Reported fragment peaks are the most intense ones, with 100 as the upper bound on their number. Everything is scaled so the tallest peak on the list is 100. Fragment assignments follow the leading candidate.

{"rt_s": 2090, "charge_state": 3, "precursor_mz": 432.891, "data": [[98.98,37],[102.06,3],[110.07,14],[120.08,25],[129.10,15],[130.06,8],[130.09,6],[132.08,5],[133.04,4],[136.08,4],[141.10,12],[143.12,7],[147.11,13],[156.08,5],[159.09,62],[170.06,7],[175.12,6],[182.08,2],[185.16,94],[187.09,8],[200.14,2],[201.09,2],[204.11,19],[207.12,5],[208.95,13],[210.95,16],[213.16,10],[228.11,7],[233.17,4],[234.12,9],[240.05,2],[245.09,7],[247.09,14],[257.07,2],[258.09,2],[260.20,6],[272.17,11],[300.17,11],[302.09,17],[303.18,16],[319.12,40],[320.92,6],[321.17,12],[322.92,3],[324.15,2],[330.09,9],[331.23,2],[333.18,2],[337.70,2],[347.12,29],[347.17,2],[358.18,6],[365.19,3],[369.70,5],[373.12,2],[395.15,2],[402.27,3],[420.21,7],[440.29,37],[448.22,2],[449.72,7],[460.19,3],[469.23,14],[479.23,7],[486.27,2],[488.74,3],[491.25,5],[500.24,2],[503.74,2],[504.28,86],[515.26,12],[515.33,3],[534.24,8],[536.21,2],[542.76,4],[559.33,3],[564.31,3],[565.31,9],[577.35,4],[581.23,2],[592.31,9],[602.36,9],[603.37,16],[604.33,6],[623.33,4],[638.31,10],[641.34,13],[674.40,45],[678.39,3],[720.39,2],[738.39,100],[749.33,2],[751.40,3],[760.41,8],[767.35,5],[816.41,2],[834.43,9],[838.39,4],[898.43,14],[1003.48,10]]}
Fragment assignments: 147.11 = y1; 260.20 = y2; 504.28 = y4; 641.34 = y5; 321.17 = y5^2+; 738.39 = y6; 369.70 = y6^2+; 898.43 = y7; 449.72 = y7^2+; 542.76 = y8^2+; 213.16 = b2; 129.10 = y1-18; 130.09 = y1-17; 440.29 = y4-64; 486.27 = y4-18; 577.35 = y5-64; 674.40 = y6-64; 834.43 = y7-64; 534.24 = y8-17^2+; 638.31 = b5-18; 185.16 = a2; 245.09 = int PM(+15.99); 258.09 = int C(+57.02)P; 272.17 = int IW-28; 300.17 = int IW; 347.12 = int WC(+57.02); 358.18 = int PM(+15.99)L; 395.15 = int C(+57.02)PH; 581.23 = int WC(+57.02)PH; 110.07 = immonium H; 133.04 = immonium C(cam); 159.09 = immonium W
Rank 1: VIWC(+57.02)PHPM(+15.99)LK, probability 0.99
PTMs: carbamidomethylation on C4 and oxidation on M8
Theoretical neutral mass: 1295.6519 Da
Matched intensity: 57%
Bonds covered: 7 of 9
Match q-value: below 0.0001
Species: Sordaria macrospora
Observed mass: 1295.651 Da

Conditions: Sample from Sordaria macrospora. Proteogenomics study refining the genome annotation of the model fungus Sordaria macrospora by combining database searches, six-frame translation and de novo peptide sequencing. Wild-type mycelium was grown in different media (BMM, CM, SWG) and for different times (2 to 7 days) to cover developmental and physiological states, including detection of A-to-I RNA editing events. Conditions of this sample: strain: R19027 (wild type); genotype: wild type; genome: PRJNA391581; material: mycelium; time: 7 days; medium: BMM liquid medium; method: trypsin digestion, pH 8. The digestion used trypsin.